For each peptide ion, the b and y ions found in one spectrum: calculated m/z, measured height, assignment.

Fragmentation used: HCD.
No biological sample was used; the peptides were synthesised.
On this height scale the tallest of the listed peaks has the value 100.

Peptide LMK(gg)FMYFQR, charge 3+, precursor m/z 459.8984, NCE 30
175.12(23%) = y1
225.63(6%) = y3++
245.13(9%) = b2
303.18(24%) = y2
307.16(5%) = y4++
450.25(99%) = y3
487.27(9%) = b3
567.28(6%) = y7++
613.31(100%) = y4
634.34(14%) = b4
744.35(27%) = y5
765.38(12%) = b5
891.42(26%) = y6

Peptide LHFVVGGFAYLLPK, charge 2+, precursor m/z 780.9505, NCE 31
147.11(5%) = y1
244.17(49%) = y2
251.15(100%) = b2
357.25(11%) = y3
398.22(72%) = b3
464.76(2%) = b9++
470.33(4%) = y4
483.28(3%) = y9++
497.29(24%) = b4
546.29(2%) = b10++
596.36(10%) = b5
633.40(4%) = y5
653.38(3%) = b6
704.43(3%) = y6
710.40(3%) = b7
724.41(10%) = y13++
851.50(1%) = y7
857.47(5%) = b8
908.52(5%) = y8
928.50(13%) = b9
965.55(22%) = y9
1064.61(22%) = y10
1091.57(14%) = b10
1163.68(18%) = y11
1204.65(11%) = b11
1310.75(30%) = y12
1317.74(7%) = b12

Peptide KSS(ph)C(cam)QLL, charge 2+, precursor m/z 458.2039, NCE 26
132.10(65%) = y1
245.19(26%) = y2
272.09(2%) = b4++
336.11(12%) = b5++
392.66(5%) = b6++
543.16(8%) = b4
671.22(100%) = b5
784.31(32%) = b6

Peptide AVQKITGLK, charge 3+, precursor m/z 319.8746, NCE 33
147.11(100%) = y1
171.11(23%) = b2
260.20(27%) = y2
299.17(4%) = b3
317.22(57%) = y3
330.23(4%) = y6++
418.27(94%) = y4
427.27(1%) = b4
531.35(48%) = y5
659.45(20%) = y6
787.50(3%) = y7

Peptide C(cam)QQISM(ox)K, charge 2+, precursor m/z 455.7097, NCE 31
147.11(48%) = y1
289.10(61%) = b2
294.15(13%) = y2
381.18(100%) = y3
417.16(42%) = b3
494.26(64%) = y4
622.32(56%) = y5

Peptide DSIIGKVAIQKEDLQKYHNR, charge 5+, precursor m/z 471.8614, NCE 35
175.12(41%) = y1
203.07(52%) = b2
213.61(13%) = y3++
289.16(31%) = y2
295.15(20%) = y4++
316.15(13%) = b3
359.19(19%) = y5++
401.54(2%) = y9+++
423.22(10%) = y6++
426.22(74%) = y3
429.23(6%) = b4
444.23(13%) = y10+++
479.76(38%) = y7++
486.26(6%) = b5
486.92(8%) = y11+++
524.61(19%) = y12+++
537.28(40%) = y8++
548.29(52%) = y13+++
581.32(47%) = y14+++
589.28(94%) = y4
601.80(54%) = y9++
624.01(20%) = y15+++
643.02(100%) = y16+++
644.03(20%) = b17+++
665.85(77%) = y10++
680.72(24%) = y17+++
717.38(42%) = y5
729.88(35%) = y11++
786.42(36%) = y12++
821.94(61%) = y13++
845.44(15%) = y6
871.47(33%) = y14++
958.52(8%) = y7
1073.55(6%) = y8
1202.59(6%) = y9
1330.69(2%) = y10

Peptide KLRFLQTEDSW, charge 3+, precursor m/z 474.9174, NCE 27
205.10(84%) = y1
292.13(18%) = y2
393.75(6%) = b6++
398.29(4%) = b3
444.28(7%) = b7++
508.80(21%) = b8++
566.31(100%) = b9++
609.83(97%) = b10++
658.44(10%) = b5
786.50(15%) = b6
887.55(4%) = b7
1016.59(6%) = b8
1131.62(3%) = b9